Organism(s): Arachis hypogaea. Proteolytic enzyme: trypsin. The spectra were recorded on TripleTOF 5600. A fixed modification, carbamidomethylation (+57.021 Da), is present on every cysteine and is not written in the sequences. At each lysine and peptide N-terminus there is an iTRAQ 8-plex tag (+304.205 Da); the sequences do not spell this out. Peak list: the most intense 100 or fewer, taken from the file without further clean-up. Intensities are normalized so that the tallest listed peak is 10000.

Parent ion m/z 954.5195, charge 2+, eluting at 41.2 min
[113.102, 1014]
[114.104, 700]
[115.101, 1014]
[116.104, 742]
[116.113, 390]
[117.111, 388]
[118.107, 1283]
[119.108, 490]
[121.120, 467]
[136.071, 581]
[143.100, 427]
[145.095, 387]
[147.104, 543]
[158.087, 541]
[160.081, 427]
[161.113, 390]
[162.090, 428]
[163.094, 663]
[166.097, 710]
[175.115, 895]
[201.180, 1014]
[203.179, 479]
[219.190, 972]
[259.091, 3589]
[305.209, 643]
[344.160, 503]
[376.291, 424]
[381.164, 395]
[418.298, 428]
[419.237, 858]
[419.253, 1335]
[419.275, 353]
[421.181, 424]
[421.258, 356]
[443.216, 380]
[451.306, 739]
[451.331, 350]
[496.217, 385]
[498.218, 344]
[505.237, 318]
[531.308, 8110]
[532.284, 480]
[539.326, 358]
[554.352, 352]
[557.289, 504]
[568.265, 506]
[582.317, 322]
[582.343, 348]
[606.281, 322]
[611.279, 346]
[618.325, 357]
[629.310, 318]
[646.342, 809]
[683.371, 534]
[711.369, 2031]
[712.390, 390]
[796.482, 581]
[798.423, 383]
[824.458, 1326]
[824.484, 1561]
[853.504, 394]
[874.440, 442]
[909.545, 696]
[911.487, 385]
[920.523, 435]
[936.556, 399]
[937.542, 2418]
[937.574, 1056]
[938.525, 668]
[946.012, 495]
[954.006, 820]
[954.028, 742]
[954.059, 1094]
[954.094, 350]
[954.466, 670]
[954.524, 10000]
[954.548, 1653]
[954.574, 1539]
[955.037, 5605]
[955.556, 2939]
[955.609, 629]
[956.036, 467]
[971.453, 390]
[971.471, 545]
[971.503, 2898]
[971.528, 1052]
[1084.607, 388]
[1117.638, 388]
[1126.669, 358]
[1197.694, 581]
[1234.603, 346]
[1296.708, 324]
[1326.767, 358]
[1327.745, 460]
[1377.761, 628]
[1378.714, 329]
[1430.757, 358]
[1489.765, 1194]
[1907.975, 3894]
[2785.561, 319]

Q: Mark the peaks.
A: 113.102 = tag reporter, 114.104 = tag reporter, 115.101 = tag reporter, 116.104 = tag reporter, 116.113 = tag reporter, 117.111 = tag reporter, 118.107 = tag reporter, 119.108 = tag reporter, 121.120 = tag reporter, 419.253 = b1, 531.308 = y4, 582.317 = b2, 629.310 = y5-NH3, 646.342 = y5, 683.371 = a3, 711.369 = b3, 824.458 = b4, 874.440 = y7, 909.545 = a5, 920.523 = b5-NH3, 937.542 = b5, 946.012 = precursor-NH3++, 971.471 = y8, 1489.765 = y12

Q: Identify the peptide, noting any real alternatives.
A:
1. NYEIIPPMN(deam)WGIR (firm, 99%)

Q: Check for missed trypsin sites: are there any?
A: Missed cleavages: none.

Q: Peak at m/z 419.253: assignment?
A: Peak m/z 419.253 -> b1: the first residue (N), charge 1+.

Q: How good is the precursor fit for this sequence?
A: Calculated m/z: 954.5032; error: +17.1 ppm.